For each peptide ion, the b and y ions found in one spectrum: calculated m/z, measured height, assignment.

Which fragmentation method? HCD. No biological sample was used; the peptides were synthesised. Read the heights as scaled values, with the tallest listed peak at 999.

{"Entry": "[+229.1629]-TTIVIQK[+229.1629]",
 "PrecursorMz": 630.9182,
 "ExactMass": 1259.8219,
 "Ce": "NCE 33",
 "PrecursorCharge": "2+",
 "mz": [331.218, 376.276, 432.266, 504.334, 545.350, 617.418, 644.418, 716.487, 757.502, 829.571, 885.561, 930.619],
 "intensity": [649, 589, 529, 759, 809, 979, 999, 659, 410, 210, 180, 340],
 "ann": ["b1", "y1", "b2", "y2", "b3", "y3", "b4", "y4", "b5", "y5", "b6", "y6"]}

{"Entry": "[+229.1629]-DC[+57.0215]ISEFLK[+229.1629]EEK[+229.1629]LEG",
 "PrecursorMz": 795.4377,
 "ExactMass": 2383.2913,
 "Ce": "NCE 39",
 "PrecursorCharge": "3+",
 "mz": [345.197, 505.228, 618.312, 645.887, 675.424, 702.429, 705.344, 726.402, 775.963, 790.923, 804.466, 834.386, 855.445, 884.001, 933.509, 981.455, 1020.558, 1094.539],
 "intensity": [999, 989, 460, 180, 450, 160, 300, 340, 420, 270, 310, 729, 270, 290, 460, 450, 130, 330],
 "ann": ["b1", "b2", "b3", "y7++", "y4", "y8++", "b4", "b8++", "y9++", "b9++", "y5", "b5", "b10++", "y11++", "y6", "b6", "y13++", "b7"]}

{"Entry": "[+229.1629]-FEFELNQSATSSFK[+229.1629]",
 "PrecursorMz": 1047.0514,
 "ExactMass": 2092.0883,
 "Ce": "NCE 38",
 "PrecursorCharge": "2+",
 "mz": [376.276, 377.239, 506.281, 523.344, 610.376, 653.350, 697.408, 782.392, 798.456, 869.493, 895.476, 956.525, 1009.519, 1084.584, 1137.578, 1198.627, 1224.610, 1295.647, 1311.711, 1396.695, 1440.753, 1587.822],
 "intensity": [869, 599, 999, 370, 320, 350, 320, 829, 240, 190, 280, 240, 210, 90, 130, 140, 70, 40, 80, 30, 30, 20],
 "ann": ["y1", "b1", "b2", "y2", "y3", "b3", "y4", "b4", "y5", "y6", "b5", "y7", "b6", "y8", "b7", "y9", "b8", "b9", "y10", "b10", "y11", "y12"]}

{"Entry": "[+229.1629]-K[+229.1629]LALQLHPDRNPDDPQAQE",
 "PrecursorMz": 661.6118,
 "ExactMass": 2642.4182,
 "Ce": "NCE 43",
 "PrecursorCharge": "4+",
 "mz": [148.060, 276.119, 294.218, 350.760, 386.278, 421.616, 442.820, 506.850, 544.343, 563.392, 582.358, 587.428, 614.709, 631.921, 653.051, 691.393, 700.512, 723.744, 737.961, 771.549, 884.633, 979.073, 1012.692, 1125.776, 1262.835],
 "intensity": [110, 30, 80, 110, 380, 20, 370, 999, 30, 350, 40, 70, 20, 70, 60, 180, 40, 10, 20, 70, 70, 10, 110, 50, 10],
 "ann": ["y1", "y2", "b1++", "b2++", "b3++", "b7+++", "b4++", "b5++", "b10+++", "b6++", "b11+++", "b1", "b12+++", "b7++", "b13+++", "b14+++", "b2", "b15+++", "b9++", "b3", "b4", "b13++", "b5", "b6", "b7"]}

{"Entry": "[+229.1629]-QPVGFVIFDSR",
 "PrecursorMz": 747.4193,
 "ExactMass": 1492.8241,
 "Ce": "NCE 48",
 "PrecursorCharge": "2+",
 "mz": [175.119, 262.151, 358.229, 377.178, 455.282, 524.246, 554.350, 611.371, 637.330, 758.440, 857.508, 940.489, 1136.610],
 "intensity": [270, 999, 410, 20, 40, 10, 30, 100, 10, 70, 20, 10, 20],
 "ann": ["y1", "y2", "b1", "y3", "b2", "y4", "b3", "b4", "y5", "b5", "b6", "y8", "y10"]}

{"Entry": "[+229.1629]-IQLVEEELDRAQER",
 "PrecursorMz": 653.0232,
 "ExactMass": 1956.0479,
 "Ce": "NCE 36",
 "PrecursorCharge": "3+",
 "mz": [175.119, 304.162, 330.183, 343.254, 387.696, 432.220, 444.238, 471.313, 503.257, 508.760, 573.281, 584.397, 637.802, 659.358, 683.465, 687.336, 727.906, 743.878, 763.425, 807.908, 812.508, 827.454, 887.469, 891.975, 941.551, 1070.593, 1298.704],
 "intensity": [729, 60, 999, 280, 40, 70, 330, 519, 260, 380, 380, 629, 50, 130, 350, 80, 80, 90, 20, 180, 270, 90, 20, 230, 140, 100, 40],
 "ann": ["y1", "y2", "y5++", "b1", "y6++", "y3", "y7++", "b2", "y4", "y8++", "y9++", "b3", "y10++", "y5", "b4", "y11++", "b10++", "y12++", "b11++", "y13++", "b5", "b12++", "y7", "b13++", "b6", "b7", "b9"]}

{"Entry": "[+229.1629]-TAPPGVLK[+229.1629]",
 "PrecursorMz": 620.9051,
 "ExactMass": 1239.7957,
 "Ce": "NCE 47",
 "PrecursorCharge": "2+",
 "mz": [331.218, 371.755, 376.276, 402.255, 420.281, 489.360, 499.308, 588.428, 645.450, 653.382, 742.502, 752.450, 839.555, 910.592],
 "intensity": [999, 80, 509, 519, 50, 380, 50, 80, 210, 80, 430, 50, 280, 30],
 "ann": ["b1", "y5++", "y1", "b2", "y6++", "y2", "b3", "y3", "y4", "b5", "y5", "b6", "y6", "y7"]}

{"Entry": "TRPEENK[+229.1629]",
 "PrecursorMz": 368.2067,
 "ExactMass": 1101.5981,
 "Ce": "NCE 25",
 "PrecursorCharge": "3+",
 "mz": [242.629, 258.156, 355.209, 376.276, 423.232, 484.251, 490.319, 501.283, 613.294, 619.361],
 "intensity": [60, 500, 60, 999, 100, 729, 719, 120, 400, 90],
 "ann": ["b4++", "b2", "b3", "y1", "y5++", "b4", "y2", "y6++", "b5", "y3"]}

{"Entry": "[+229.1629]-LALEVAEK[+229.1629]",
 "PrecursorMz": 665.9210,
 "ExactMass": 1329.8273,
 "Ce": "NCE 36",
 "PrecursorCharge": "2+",
 "mz": [343.254, 376.276, 414.291, 505.318, 527.375, 576.355, 656.418, 675.424, 755.486, 804.466, 826.524, 917.551, 955.566, 988.588],
 "intensity": [779, 549, 829, 350, 470, 629, 999, 519, 490, 400, 350, 360, 250, 609],
 "ann": ["b1", "y1", "b2", "y2", "b3", "y3", "b4", "y4", "b5", "y5", "b6", "y6", "b7", "y7"]}

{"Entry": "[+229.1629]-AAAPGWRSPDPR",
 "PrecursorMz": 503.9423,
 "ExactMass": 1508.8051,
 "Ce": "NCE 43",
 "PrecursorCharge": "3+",
 "mz": [175.119, 272.172, 301.207, 372.244, 443.282, 470.272, 540.334, 597.356, 619.828, 783.435],
 "intensity": [839, 999, 150, 260, 300, 30, 20, 150, 20, 20],
 "ann": ["y1", "y2", "b1", "b2", "b3", "b7++", "b4", "b5", "b10++", "b6"]}